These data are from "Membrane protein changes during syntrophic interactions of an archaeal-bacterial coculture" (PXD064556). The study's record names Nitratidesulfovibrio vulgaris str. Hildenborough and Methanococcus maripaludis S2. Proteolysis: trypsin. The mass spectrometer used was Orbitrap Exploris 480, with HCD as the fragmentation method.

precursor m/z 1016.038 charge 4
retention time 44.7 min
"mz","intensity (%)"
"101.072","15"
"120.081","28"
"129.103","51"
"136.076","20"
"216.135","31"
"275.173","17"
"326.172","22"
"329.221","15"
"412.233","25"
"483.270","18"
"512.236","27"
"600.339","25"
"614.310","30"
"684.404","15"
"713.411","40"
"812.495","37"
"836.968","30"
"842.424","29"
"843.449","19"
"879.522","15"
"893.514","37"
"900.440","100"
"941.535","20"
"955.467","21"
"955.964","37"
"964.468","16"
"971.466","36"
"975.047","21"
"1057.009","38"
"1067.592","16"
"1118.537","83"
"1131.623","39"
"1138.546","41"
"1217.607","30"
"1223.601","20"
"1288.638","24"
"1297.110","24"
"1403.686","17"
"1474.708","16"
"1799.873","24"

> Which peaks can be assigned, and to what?
275.173 y3 +GAK, 412.233 y4 +H, 483.270 y5 +A, 614.310 y6 +M, 842.424 y8 +EV, 971.466 y9 +E, 1118.537 y10 +F, 1217.607 y11 +V, 1288.638 y12 +A, 1474.708 y14 +AD, 1799.873 y17 +PLD, 900.440 y17^2, 964.468 y18^2 +Q, 1057.009 y20^2 +GQ, 1138.546 y21^2 +Y, 1223.601 y23^2 +GL, 216.135 b2 +SK, 329.221 b3 +I, 600.339 b6 +EAA, 812.495 b8 +LV, 941.535 b9 +E, 684.404 b13^2, 836.968 b16^2 +FTG, 893.514 b17^2 +L, 975.047 b18^2 +Y, 1067.592 b20^2 +GQ, 1131.623 b21^2 +Q, 129.103 y1-H2O, 955.467 y18-H2O^2, 955.964 y18-NH3^2, 326.172 int(PLD), 512.236 int(PLDAD), 101.072 imm Q, 120.081 imm F, 136.076 imm Y

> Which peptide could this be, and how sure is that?
SKIEAALVEKNALFTGLYGQQPLDADAVFEEVMAHGAK (90%)

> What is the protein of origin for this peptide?
Adenylosuccinate synthetase (purA, Q725K9, Nitratidesulfovibrio vulgaris), residues 161 to 198.